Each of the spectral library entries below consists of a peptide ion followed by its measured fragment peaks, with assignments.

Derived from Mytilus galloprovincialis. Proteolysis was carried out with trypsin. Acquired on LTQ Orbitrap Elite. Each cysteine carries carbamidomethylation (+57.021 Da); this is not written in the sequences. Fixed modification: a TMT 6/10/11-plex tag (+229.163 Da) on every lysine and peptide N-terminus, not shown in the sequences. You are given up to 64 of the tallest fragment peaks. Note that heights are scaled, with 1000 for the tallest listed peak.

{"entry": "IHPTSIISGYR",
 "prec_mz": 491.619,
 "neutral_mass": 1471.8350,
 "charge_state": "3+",
 "mass_to_charge": [110.071, 136.076, 159.092, 171.113, 173.128, 175.119, 176.160, 181.097, 199.108, 230.170, 248.181, 253.241, 257.255, 259.262, 259.274, 268.129, 307.701, 315.177, 315.259, 321.155, 343.254, 351.652, 371.228, 373.850, 376.275, 378.178, 395.204, 398.397, 400.166, 427.096, 452.318, 465.208, 479.311, 480.313, 482.235, 505.868, 522.768, 532.806, 536.327, 538.480, 568.603, 595.319, 596.628, 693.215, 703.553, 705.773, 708.403, 742.400, 747.431, 777.423, 795.436, 806.200, 815.451, 825.534, 848.588, 878.476, 896.484, 993.538, 1001.600, 1045.586, 1159.230, 1277.302, 1396.571, 1424.584],
 "abundance": [426, 219, 48, 103, 114, 204, 55, 91, 65, 817, 64, 988, 989, 114, 884, 70, 46, 63, 380, 78, 757, 40, 54, 49, 221, 82, 81, 44, 41, 39, 153, 90, 47, 1000, 386, 43, 52, 39, 94, 44, 45, 506, 64, 64, 66, 44, 105, 62, 75, 69, 619, 60, 53, 73, 48, 84, 401, 152, 70, 72, 66, 96, 69, 63],
 "assignment": ["imm H", "imm Y", "", "internal PT-CO", "", "y1", "", "internal PT-H2O", "internal PT", "cleaved tag", "", "", "", "", "", "", "", "", "a1", "y2-NH3", "b1", "", "internal IISG", "", "", "y3-NH3", "y3", "", "", "", "a2", "y4-NH3", "", "b2", "y4", "", "", "", "", "", "", "y5", "", "", "", "", "y6", "", "b5-H2O", "y7-H2O", "y7", "", "", "", "", "y8-H2O", "y8", "y9", "", "", "", "", "", ""]}
Match confidence: confident, 99%

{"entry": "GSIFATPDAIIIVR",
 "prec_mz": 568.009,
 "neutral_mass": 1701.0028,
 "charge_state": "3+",
 "mass_to_charge": [110.071, 120.080, 175.118, 185.092, 199.180, 213.086, 227.174, 230.170, 251.246, 255.260, 257.160, 257.254, 261.268, 274.186, 284.123, 298.212, 300.155, 346.227, 369.212, 370.245, 374.222, 387.270, 397.207, 416.234, 459.311, 474.280, 482.295, 487.306, 500.354, 510.295, 547.341, 589.306, 606.380, 613.439, 623.376, 634.374, 644.301, 677.418, 684.474, 701.402, 705.412, 743.401, 759.034, 762.430, 778.462, 788.450, 799.502, 806.458, 814.485, 893.414, 896.554, 929.457, 935.003, 951.222, 964.233, 1017.691, 1036.048, 1069.637, 1096.921, 1228.328, 1339.973, 1456.390, 1525.893, 1569.624],
 "abundance": [112, 362, 151, 67, 46, 156, 33, 98, 102, 63, 94, 105, 146, 45, 310, 43, 44, 48, 99, 40, 277, 72, 109, 29, 303, 41, 28, 807, 321, 32, 41, 48, 221, 211, 26, 1000, 26, 172, 430, 36, 561, 26, 28, 28, 62, 53, 643, 191, 27, 41, 911, 29, 32, 30, 29, 28, 30, 33, 30, 42, 36, 35, 35, 39],
 "assignment": ["", "imm F", "y1", "internal PD-CO", "internal II-CO", "internal PD", "internal II", "cleaved tag", "", "", "y2-NH3", "", "", "y2", "internal PDA", "internal AII", "internal DAI", "a2", "", "y3-NH3", "b2", "y3", "internal PDAI", "", "a3", "", "", "b3", "y4", "internal PDAII", "", "", "a4", "y5", "internal PDAIII", "b4", "", "a5", "y6", "", "b5", "", "", "", "a6", "b6-H2O", "y7", "b6", "", "", "y8", "", "", "", "", "", "", "", "", "", "", "", "", ""]}
Match confidence: confident, 99%

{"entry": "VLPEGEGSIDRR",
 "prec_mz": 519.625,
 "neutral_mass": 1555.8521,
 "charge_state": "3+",
 "mass_to_charge": [102.055, 110.071, 112.087, 136.076, 141.066, 173.129, 175.119, 187.071, 188.160, 199.108, 227.102, 230.170, 253.242, 255.249, 255.262, 259.274, 273.176, 287.235, 301.244, 314.194, 329.239, 331.220, 376.275, 414.328, 429.221, 442.323, 542.304, 547.282, 588.359, 593.349, 602.335, 629.334, 668.418, 686.359, 720.530, 725.443, 770.383, 805.410, 816.402, 872.422, 874.452, 888.326, 924.508, 942.143, 959.433, 998.550, 1000.484, 1001.461, 1030.620, 1032.410, 1055.504, 1092.107, 1098.513, 1104.971, 1115.544, 1120.647, 1126.300, 1264.631, 1271.289, 1308.438, 1442.001, 1493.912, 1504.246, 1509.325],
 "abundance": [173, 110, 70, 275, 67, 62, 430, 67, 51, 105, 84, 388, 442, 52, 512, 643, 239, 56, 157, 105, 535, 192, 96, 68, 98, 1000, 78, 74, 53, 61, 57, 62, 153, 237, 63, 213, 75, 58, 55, 247, 120, 51, 58, 53, 155, 50, 51, 95, 58, 56, 93, 57, 164, 55, 198, 58, 52, 51, 70, 53, 58, 58, 67, 77],
 "assignment": ["imm E", "", "imm R-NH3", "", "", "", "y1", "internal EG", "", "internal PE-CO", "internal PE", "cleaved tag", "", "", "", "", "", "", "a1", "y2-NH3", "b1", "y2", "", "a2", "y3-NH3", "b2", "y4-NH3", "", "", "", "", "y5-NH3", "b4", "y6-NH3", "", "b5", "", "", "", "y8-NH3", "", "", "", "", "", "", "y9-H2O", "y9-NH3", "", "", "", "", "y10-NH3", "", "y10", "", "", "", "", "", "", "", "", ""]}
Match confidence: confident, 99%

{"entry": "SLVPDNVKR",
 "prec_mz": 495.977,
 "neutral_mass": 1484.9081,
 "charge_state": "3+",
 "mass_to_charge": [110.071, 120.081, 136.075, 158.092, 173.149, 175.119, 186.123, 186.153, 188.160, 213.086, 230.170, 248.181, 253.242, 255.249, 255.261, 257.161, 259.275, 274.161, 289.208, 301.207, 317.202, 327.130, 330.270, 376.275, 402.292, 430.286, 463.307, 475.341, 490.353, 501.359, 515.351, 529.355, 570.334, 587.364, 588.361, 664.899, 728.467, 741.433, 745.485, 800.453, 802.450, 832.547, 834.532, 835.514, 843.483, 855.483, 860.510, 888.191, 897.528, 940.540, 957.567, 1100.629, 1106.612, 1135.508, 1136.351, 1169.659, 1171.659, 1173.667, 1175.455, 1175.673, 1176.670, 1181.727, 1356.150, 1460.563],
 "abundance": [85, 26, 32, 29, 29, 202, 32, 30, 44, 28, 489, 59, 852, 70, 915, 29, 1000, 24, 31, 29, 172, 64, 28, 107, 87, 442, 31, 48, 30, 88, 113, 449, 27, 31, 93, 43, 29, 193, 39, 54, 47, 90, 66, 40, 31, 80, 38, 26, 25, 166, 568, 25, 29, 31, 27, 27, 165, 182, 25, 49, 56, 49, 39, 27],
 "assignment": ["", "", "", "y1-NH3", "", "y1", "", "", "", "", "cleaved tag", "", "", "", "", "", "", "", "a1", "", "b1", "internal PDN", "", "", "a2", "b2", "", "", "", "a3", "y2-NH3", "b3", "", "", "", "", "y4-NH3", "b5", "y4", "", "", "", "", "", "y5-NH3", "b6", "y5", "", "", "y6-NH3", "y6", "", "", "", "", "", "", "", "", "", "", "", "", ""]}
Match confidence: confident, 99%

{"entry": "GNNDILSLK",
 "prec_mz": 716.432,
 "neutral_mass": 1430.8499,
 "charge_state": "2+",
 "mass_to_charge": [101.071, 110.071, 120.081, 136.076, 173.150, 175.119, 183.150, 188.160, 230.170, 253.242, 255.249, 257.255, 259.262, 259.274, 272.171, 273.213, 287.192, 301.208, 329.239, 344.119, 351.312, 373.240, 376.276, 400.276, 401.235, 487.285, 489.360, 558.324, 576.392, 614.364, 630.305, 630.364, 689.476, 701.402, 743.388, 748.455, 777.423, 802.460, 802.558, 832.441, 856.474, 899.425, 917.585, 925.496, 934.709, 939.554, 943.505, 945.526, 960.553, 1031.632, 1032.546, 1034.519, 1061.507, 1131.615, 1164.330, 1202.684, 1256.712, 1258.697, 1273.726, 1274.727, 1276.731, 1278.713, 1371.929, 1431.867],
 "abundance": [29, 44, 30, 50, 28, 56, 38, 57, 461, 687, 51, 1000, 73, 945, 27, 43, 23, 26, 35, 23, 35, 29, 186, 29, 44, 24, 71, 28, 154, 40, 427, 31, 115, 102, 237, 39, 40, 28, 113, 67, 199, 37, 26, 57, 27, 26, 136, 29, 25, 25, 67, 31, 25, 40, 25, 68, 87, 49, 153, 544, 118, 47, 25, 104],
 "assignment": ["", "", "", "", "", "", "", "", "cleaved tag", "", "", "", "", "", "", "", "b1", "", "", "internal NND", "", "a2", "y1", "", "b2", "a3", "y2", "", "y3", "", "b4", "", "y4", "", "b5", "", "", "", "y5", "", "b6", "", "y6", "b7-H2O", "", "", "b7", "", "", "y7", "", "", "", "", "", "", "", "", "", "", "", "", "", "precursor"]}
Match confidence: confident, 99%